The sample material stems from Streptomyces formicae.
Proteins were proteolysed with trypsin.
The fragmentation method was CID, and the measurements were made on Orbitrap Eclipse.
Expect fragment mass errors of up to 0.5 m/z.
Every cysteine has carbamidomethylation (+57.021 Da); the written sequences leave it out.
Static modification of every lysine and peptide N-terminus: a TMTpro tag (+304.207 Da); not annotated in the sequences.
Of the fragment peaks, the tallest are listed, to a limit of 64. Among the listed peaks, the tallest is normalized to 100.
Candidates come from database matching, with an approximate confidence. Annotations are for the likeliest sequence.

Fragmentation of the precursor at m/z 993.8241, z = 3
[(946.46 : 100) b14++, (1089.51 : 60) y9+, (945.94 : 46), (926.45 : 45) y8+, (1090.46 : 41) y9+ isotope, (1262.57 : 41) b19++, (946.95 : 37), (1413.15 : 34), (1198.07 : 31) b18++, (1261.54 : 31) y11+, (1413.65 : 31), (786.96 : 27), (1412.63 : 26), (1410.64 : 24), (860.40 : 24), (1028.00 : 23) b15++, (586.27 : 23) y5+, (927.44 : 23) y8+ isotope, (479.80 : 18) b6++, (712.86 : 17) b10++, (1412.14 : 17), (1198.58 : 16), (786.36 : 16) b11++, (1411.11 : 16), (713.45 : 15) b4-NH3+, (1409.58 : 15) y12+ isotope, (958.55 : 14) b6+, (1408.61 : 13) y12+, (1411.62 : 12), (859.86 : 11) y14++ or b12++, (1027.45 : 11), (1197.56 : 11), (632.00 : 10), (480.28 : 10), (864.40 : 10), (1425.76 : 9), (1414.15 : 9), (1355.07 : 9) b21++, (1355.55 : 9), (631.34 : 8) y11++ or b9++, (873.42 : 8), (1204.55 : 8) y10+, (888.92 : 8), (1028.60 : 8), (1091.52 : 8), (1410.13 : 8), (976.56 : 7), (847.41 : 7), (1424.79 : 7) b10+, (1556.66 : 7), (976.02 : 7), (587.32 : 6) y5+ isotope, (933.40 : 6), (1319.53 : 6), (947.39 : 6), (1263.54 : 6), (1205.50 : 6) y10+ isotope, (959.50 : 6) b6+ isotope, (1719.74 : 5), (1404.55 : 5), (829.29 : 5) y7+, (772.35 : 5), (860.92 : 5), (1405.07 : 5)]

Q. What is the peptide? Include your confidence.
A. ATRPLDFGVYFFGDYPQDENAPR - 99%

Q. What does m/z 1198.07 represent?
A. For m/z 1198.07, the assignment is b18++: the first 18 residues (ATRPLDFGVYFFGDYPQD), charge 2+.